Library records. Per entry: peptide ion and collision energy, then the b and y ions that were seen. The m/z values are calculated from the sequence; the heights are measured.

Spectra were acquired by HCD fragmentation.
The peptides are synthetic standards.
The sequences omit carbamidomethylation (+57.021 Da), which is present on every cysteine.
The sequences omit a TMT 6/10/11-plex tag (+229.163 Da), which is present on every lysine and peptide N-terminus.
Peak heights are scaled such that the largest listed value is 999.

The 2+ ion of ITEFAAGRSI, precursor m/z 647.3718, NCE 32
132.102	40	y1
219.134	290	y2
343.254	709	b1
375.235	20	y3
432.257	80	y4
444.302	140	b2
503.294	60	y5
538.309	999	b8++
573.345	390	b3
574.331	150	y6
581.825	270	b9++
720.413	190	b4
721.399	330	y7
791.450	250	b5
850.442	90	y8
862.487	140	b6
951.489	440	y9

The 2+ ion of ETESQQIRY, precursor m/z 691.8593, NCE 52
338.182	120	y2
359.213	569	b1
460.260	519	b2
589.303	999	b3
676.335	470	b4
794.416	60	y6
804.394	230	b5
932.452	50	b6

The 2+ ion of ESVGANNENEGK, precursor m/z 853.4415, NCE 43
359.213	879	b1
376.276	290	y1
433.297	779	y2
446.245	999	b2
545.313	400	b3
562.340	230	y3
602.335	559	b4
673.372	260	b5
676.383	270	y4
787.415	330	b6
901.458	190	b7
919.468	110	y6
1030.500	100	b8
1144.543	150	b9
1161.570	160	y9

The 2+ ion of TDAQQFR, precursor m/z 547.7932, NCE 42
175.119	999	y1
322.187	140	y2
331.218	110	b1
446.245	679	b2
450.246	70	y3
517.282	519	b3
578.305	50	y4
645.341	470	b4
649.342	709	y5
764.369	170	y6
773.399	200	b5

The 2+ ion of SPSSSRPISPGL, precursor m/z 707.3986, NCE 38
189.123	40	y2
286.176	649	y3
317.202	999	b1
373.208	230	y4
416.230	220	b6++
464.756	20	b7++
501.287	80	b3
521.298	60	b8++
549.301	20	y11++
564.814	170	b9++
583.345	100	y6
588.319	90	b4
641.851	100	b11++
675.351	80	b5
739.446	20	y7
826.478	30	y8
831.452	40	b6
913.510	40	y9
1000.542	50	y10
1041.589	10	b8
1097.595	559	y11
1128.621	30	b9
1225.674	20	b10

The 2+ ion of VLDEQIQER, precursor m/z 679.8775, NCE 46
175.119	789	y1
304.162	120	y2
329.239	559	b1
432.220	100	y3
442.323	250	b2
545.304	90	y4
557.350	999	b3
673.363	140	y5
686.392	480	b4
802.405	370	y6
814.451	330	b5
917.432	60	y7
927.535	20	b6
1030.516	70	y8

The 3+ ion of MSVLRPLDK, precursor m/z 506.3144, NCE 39
351.223	290	y4++
361.211	200	b1
376.276	929	y1
408.752	789	b5++
429.274	50	y5++
448.243	370	b2
457.278	20	b6++
485.816	50	y6++
491.303	629	y2
513.820	70	b7++
535.350	140	y7++
547.311	859	b3
571.334	639	b8++
578.866	290	y8++
604.387	270	y3
660.395	330	b4
701.440	999	y4
816.496	30	b5

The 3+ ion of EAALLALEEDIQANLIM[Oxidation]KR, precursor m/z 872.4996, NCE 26
175.119	410	y1
266.692	50	y2++
340.210	50	y3++
359.213	480	b1
396.752	40	y4++
430.250	250	b2
453.294	70	y5++
501.287	490	b3
510.315	60	y6++
532.377	80	y2
545.834	110	y7++
609.863	180	y8++
614.371	729	b4
666.405	999	y9++
679.412	90	y3
723.919	170	y10++
727.455	709	b5
788.440	180	y11++
792.496	140	y4
798.492	959	b6
852.961	80	y12++
905.580	80	y5
909.503	310	y13++
911.576	490	b7
945.022	470	y14++
1001.564	420	y15++
1019.623	150	y6
1040.619	340	b8
1058.106	230	y16++
1090.660	280	y7
1093.624	210	y17++
1129.143	370	y18++
1169.661	230	b9
1218.719	180	y8
1221.190	260	b18++
1284.688	879	b10
1397.773	170	b11

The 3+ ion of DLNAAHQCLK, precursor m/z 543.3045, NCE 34
345.197	70	b1
376.276	440	y1
426.232	370	b6++
457.758	390	y5++
489.360	330	y2
490.262	420	b7++
493.276	30	y6++
570.277	160	b8++
572.324	180	b3
585.816	30	y8++
626.819	50	b9++
642.358	70	y9++
643.361	360	b4
649.390	689	y3
714.398	999	b5
777.449	460	y4
851.457	140	b6
914.508	90	y5

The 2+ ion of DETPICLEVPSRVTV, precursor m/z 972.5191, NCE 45
219.134	50	y2
345.197	999	b1
474.240	480	b2
474.303	30	y4
561.336	20	y5
575.287	320	b3
658.388	130	y6
672.340	30	b4
757.457	130	y7
785.424	120	b5
886.499	10	y8
945.455	70	b6
999.583	10	y9
1058.539	20	b7
1159.614	30	y10
1187.582	30	b8
1369.751	30	y12
1599.841	10	y14

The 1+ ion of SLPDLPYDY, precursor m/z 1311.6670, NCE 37
297.108	30	y2
317.202	799	b1
430.286	509	b2
460.171	20	y3
527.339	20	b3
557.224	70	y4
642.366	999	b4
755.450	50	b5

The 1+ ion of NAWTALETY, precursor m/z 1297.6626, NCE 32
344.213	290	b1
415.250	559	b2
601.330	649	b3
702.377	819	b4
773.414	999	b5
886.498	699	b6
1015.541	739	b7
1116.589	190	b8

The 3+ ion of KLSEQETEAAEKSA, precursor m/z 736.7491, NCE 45
177.087	50	y2
294.218	400	b1++
350.760	270	b2++
394.276	490	b3++
458.797	879	b4++
522.826	999	b5++
534.345	709	y3
587.348	839	b6++
587.428	460	b1
637.871	410	b7++
663.387	480	y4
700.512	190	b2
702.393	450	b8++
734.425	509	y5
737.911	180	b9++
773.430	60	b10++
805.462	420	y6
916.587	230	b4
934.504	110	y7
1035.552	150	y8
1044.645	120	b5
1164.595	40	y9
1173.688	110	b6
1274.736	30	b7
1403.778	90	b8
1474.815	50	b9

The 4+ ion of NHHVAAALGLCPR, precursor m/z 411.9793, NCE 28
136.589	20	y2++
175.119	190	y1
216.605	50	y3++
272.172	280	y2
273.147	20	y4++
301.658	10	y5++
309.669	260	b3++
344.213	10	b1
359.203	320	b4++
394.722	529	b5++
405.238	10	b10+++
430.240	999	b6++
432.202	539	y3
465.759	829	b7++
481.272	110	b2
490.933	20	b12+++
522.301	90	b8++
545.286	100	y4
550.812	290	b9++
602.308	310	y5
618.331	40	b3
715.392	10	y6
717.399	10	b4